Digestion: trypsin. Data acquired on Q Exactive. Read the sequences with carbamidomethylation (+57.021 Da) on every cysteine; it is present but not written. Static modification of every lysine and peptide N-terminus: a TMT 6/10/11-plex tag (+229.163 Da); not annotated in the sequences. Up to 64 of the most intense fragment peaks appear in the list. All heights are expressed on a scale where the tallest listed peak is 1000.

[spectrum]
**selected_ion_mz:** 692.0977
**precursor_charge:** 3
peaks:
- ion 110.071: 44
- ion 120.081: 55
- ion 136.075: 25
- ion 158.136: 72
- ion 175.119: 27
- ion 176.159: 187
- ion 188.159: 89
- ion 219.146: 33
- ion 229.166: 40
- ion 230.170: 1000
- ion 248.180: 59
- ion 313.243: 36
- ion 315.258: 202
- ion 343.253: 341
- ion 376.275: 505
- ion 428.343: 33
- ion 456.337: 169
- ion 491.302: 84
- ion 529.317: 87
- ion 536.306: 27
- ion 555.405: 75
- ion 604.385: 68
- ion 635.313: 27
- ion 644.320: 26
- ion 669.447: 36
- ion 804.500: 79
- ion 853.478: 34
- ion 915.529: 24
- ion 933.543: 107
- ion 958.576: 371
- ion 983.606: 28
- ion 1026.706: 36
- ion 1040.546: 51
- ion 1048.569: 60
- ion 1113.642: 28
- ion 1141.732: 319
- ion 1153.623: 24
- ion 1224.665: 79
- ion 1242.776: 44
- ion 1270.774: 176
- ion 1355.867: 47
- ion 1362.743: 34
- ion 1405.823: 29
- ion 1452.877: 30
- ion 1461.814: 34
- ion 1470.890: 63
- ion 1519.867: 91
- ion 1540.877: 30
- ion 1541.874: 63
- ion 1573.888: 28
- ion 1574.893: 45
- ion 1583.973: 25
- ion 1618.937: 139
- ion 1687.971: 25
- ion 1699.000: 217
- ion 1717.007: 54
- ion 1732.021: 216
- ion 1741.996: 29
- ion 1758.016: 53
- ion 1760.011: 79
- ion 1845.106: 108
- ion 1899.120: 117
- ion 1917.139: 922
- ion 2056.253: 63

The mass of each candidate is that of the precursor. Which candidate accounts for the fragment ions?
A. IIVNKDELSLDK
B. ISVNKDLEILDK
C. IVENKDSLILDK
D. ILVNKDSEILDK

Answer: A
Matches (b and y ions) = 20 for A, 8 for B, 8 for C and 18 for D.

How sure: 99%
Fragment annotation: 376.28 y1 +K, 491.30 y2 +D, 604.39 y3 +L, 804.50 y5 +LS, 933.54 y6 +E, 1048.57 y7 +D, 1405.82 y8 +K, 1519.87 y9 +N, 1618.94 y10 +V, 1732.02 y11 +I, 343.25 b1 +I, 456.34 b2 +I, 555.41 b3 +V, 669.45 b4 +N, 1026.71 b5 +K, 1141.73 b6 +D, 1270.77 b7 +E, 1470.89 b9 +LS, 1583.97 b10 +L, 1699.00 b11 +D, 915.53 y6-18, 1452.88 b9-18, 315.26 a1, 428.34 a2, 1242.78 a7, 230.17 tag ion